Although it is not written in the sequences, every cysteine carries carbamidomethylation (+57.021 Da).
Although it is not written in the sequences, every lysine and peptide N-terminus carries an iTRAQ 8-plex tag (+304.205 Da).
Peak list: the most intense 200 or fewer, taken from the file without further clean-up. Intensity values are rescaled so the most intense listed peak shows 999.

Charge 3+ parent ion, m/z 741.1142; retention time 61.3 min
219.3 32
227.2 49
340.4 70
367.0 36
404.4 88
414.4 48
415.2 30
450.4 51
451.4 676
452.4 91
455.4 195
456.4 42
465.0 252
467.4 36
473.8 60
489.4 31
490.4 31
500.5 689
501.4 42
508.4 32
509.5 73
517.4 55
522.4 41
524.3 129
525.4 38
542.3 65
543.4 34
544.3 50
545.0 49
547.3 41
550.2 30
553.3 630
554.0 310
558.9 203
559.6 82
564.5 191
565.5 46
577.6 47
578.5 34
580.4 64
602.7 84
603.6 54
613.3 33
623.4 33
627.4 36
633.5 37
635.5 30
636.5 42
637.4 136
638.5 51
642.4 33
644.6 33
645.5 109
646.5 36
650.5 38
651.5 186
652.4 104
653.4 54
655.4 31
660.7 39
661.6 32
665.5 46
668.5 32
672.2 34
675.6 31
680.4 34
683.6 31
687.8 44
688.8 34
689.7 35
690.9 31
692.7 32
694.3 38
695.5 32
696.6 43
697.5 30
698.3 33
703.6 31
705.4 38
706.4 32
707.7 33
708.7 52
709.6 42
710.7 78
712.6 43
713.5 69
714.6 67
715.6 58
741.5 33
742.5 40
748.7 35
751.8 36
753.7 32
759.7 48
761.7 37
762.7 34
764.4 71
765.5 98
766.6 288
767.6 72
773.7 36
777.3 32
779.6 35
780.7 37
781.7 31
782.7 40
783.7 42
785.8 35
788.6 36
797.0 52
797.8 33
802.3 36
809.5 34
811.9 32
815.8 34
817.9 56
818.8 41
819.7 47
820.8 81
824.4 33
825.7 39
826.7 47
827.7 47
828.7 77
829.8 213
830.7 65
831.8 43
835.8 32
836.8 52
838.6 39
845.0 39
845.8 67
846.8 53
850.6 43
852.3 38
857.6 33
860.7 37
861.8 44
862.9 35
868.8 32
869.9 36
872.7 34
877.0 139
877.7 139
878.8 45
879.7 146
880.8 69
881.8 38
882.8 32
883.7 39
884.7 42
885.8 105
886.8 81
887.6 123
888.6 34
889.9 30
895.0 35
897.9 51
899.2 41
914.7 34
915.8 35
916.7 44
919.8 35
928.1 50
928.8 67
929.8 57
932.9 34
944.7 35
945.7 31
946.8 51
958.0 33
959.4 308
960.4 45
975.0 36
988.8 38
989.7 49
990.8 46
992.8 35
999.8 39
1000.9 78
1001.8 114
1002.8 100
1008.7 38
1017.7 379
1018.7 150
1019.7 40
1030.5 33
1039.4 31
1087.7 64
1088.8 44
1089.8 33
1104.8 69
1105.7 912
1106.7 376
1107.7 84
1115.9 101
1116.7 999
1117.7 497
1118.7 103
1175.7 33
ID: VLQSLTAVPELDSLK (confidence 99%)
Formula: C86[13C]14H173N23[15N]2O30 | Monoisotopic mass: 2220.3191 Da | Backbone bonds with an ion: 11 of 14 | Protein match: Adenylyltransferase and sulfurtransferase MOCS3 (Mocs3, A0ABK0L1R3) | Location: 516-530 | Neutral mass: 2220.321 Da
Ion assignments: b8 1116.7 | y7 1105.7 | b7-H2O++ 500.5 | y1 451.4 | y7++ 553.3 | b8 iso1 1117.7 | b7 1017.7 | y7 iso1 1106.7 | y4 766.6 | b13++ 829.8 | b8++ 558.9 | y2 564.5 | y3 651.5 | b7 iso1 1018.7 | y5 879.7 | b14-H2O++ 877.0 | b3 645.5 | y3 iso1 652.4 | y1 iso1 452.4 | b1 404.4 | y8++ 602.7 | b13-H2O++ 820.8 | y4 iso1 767.6 | y5 iso1 880.8 | b2 517.4 | y2 iso1 565.5 | y6 1008.7 | b3 iso1 646.5

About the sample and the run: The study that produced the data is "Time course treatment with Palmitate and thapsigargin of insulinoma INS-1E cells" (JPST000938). Species of origin: Rattus rattus. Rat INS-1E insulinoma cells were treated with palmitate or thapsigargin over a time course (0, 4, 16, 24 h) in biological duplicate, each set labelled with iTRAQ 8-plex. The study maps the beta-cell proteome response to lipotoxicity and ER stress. Experimental condition: material: INS-1E insulinoma cells; strain: INS-1E. The proteins underwent trypsin digestion. MS/MS on LTQ Orbitrap Velos, fragmentation by CID. Fragment masses are of low resolution, good to about 0.5 m/z.